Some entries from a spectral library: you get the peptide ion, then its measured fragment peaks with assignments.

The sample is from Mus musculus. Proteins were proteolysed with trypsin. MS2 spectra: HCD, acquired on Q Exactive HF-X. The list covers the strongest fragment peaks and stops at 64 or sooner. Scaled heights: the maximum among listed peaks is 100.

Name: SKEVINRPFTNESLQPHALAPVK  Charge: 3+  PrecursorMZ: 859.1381
182.093 4
195.113 4
197.129 5 PV internal
198.124 10 b2-H2O
199.107 8 b2-NH3
216.134 55 b2
235.119 10 PH internal
240.135 5
246.181 6 y2
286.139 8
300.307 12
327.166 16 b3-H2O
343.234 49 y3
345.177 31 b3
385.210 10
414.272 26 y4
416.756 25 y8 2+
444.246 18 b4
472.276 9 y9-NH3 2+
490.277 26 PHALA internal
527.353 12 y5
557.325 8 b5
561.791 3
598.394 18 y6
660.341 4
672.996 6
681.329 7
682.331 7
684.022 6
684.343 4
701.363 21
701.864 56
735.451 21 y7
751.887 17 b13 2+
832.507 100 y8
943.540 16 y9-NH3
960.580 14
980.438 18
981.445 36
1010.032 32 y18 2+
1066.585 34 y19 2+
1116.626 36
1117.104 53 b20 2+
1117.592 45
1180.649 54 y21 2+
1215.150 7 b22 2+
1216.149 9
1216.629 5
1227.535 5
1265.556 8
1300.655 4
1304.667 11
1305.670 17
1306.652 7
1400.704 5
1402.722 11
1415.717 8 b12
1502.765 4 b13
1503.744 6
1528.748 7
1588.778 6
1615.842 9 b14
1616.824 7
1743.896 18 b15
Probability correct: 0.99

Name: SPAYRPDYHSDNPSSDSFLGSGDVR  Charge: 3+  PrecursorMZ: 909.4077
216.097 2
226.154 2
238.118 2 b3-H2O
256.129 5 b3
274.187 100 y2
300.297 1
301.129 6 YH internal
317.111 2 SDN internal
387.150 4 PSSD internal
388.160 2 YHS internal
391.199 2
411.201 1
446.238 4 y4
454.171 1 HSDN internal
474.186 2 PSSDS internal
477.235 3
485.288 1
530.253 14
544.252 17 b9 2+
575.295 12 b5
587.767 11 b10 2+
590.289 45 y6
645.281 29 b11 2+
662.312 17 y13 2+
688.304 13
693.791 16 b12-NH3 2+
702.302 57 b12 2+
703.371 31 y7
750.828 12 b13 2+
787.373 50 b7
850.442 19 y8
895.375 16 b16 2+
897.730 12
903.736 44 precursor-NH3 3+
1003.921 11
1052.498 22 y10
1069.470 11
1087.495 19 b9
1119.507 9
1139.531 34 y11
1190.546 13
1226.564 22 y12
1227.028 16 b23 2+
1227.534 30 y22-NH3 2+
1228.016 15
1289.569 16
1305.609 5 y13-H2O
1306.600 6 y13-NH3
1323.617 54 y13
1386.571 4 b12-NH3
1403.597 23 b12
1437.658 14 y14
1518.669 1
1552.689 10 y15
1621.724 2
1622.731 3
1639.713 12 y16
1641.749 4
Probability correct: 0.99

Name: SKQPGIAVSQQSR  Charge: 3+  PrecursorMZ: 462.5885
110.072 22
120.081 25
129.102 56
130.087 27
147.113 37
175.119 29 y1
218.150 7
226.119 6
230.150 8
233.129 15
248.161 19
299.150 26
327.144 8
341.019 15
347.150 19
359.028 100
390.210 12 y3
412.219 43
429.089 46
518.268 12 y4
524.259 3
529.273 13
588.273 4 y5-NH3
598.331 6
605.299 55 y5
662.335 11
676.341 27
682.389 10 b7
704.370 15 y6
726.383 7
749.393 7
759.376 9
775.404 9 y7
777.388 15
823.426 6
825.399 9
Probability correct: 0.99

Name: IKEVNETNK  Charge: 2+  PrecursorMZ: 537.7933
84.045 1 immonium E-H2O
84.082 13 immonium K-NH3
86.097 16 immonium L/I
87.056 2 immonium N
101.072 4
110.072 4
129.103 100 y1-H2O
147.113 6 y1
175.120 9
226.119 2
240.135 2
242.187 8 b2
261.156 5 y2
286.140 3
299.062 6
301.060 2
325.152 1
362.204 6 y3
371.229 4 b3
385.209 2
416.037 2
472.738 4 y8-NH3 2+
480.737 2
481.252 22 y8 2+
528.792 2 precursor-H2O 2+
605.289 6 y5
627.821 1
669.372 1
704.356 9 y6
803.386 1
815.392 4 y7-H2O
816.380 2 y7-NH3
833.401 25 y7
961.498 4 y8
Probability correct: 0.99

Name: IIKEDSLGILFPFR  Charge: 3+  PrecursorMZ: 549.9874
120.081 53 immonium F
129.102 30
136.076 18
143.118 15
175.119 39 y1
199.181 24 a2
201.124 6 SL internal
210.124 13 y3 2+
217.134 8
227.176 12 b2
233.165 22 LF-CO internal
261.160 7 LF internal
305.160 3 y2-NH3
316.151 3 DSL internal
322.188 6 y2
373.174 5 KED internal
385.088 8
386.235 4
401.287 5
402.213 19 y3-NH3
419.240 100 y3
461.783 6
518.324 8
518.827 8
566.308 99 y4
571.335 14
625.893 10
630.309 22
679.392 83 y5
690.408 12
715.392 4
725.382 7
743.393 19
792.473 8 y6
793.466 4
838.464 7 b8-H2O
849.497 26 y7
856.476 40 b8
941.555 3
951.546 4 b9-H2O
969.559 15 b9
999.553 2
1082.637 2 b10
1125.580 1
1293.690 2 y11
Probability correct: 0.99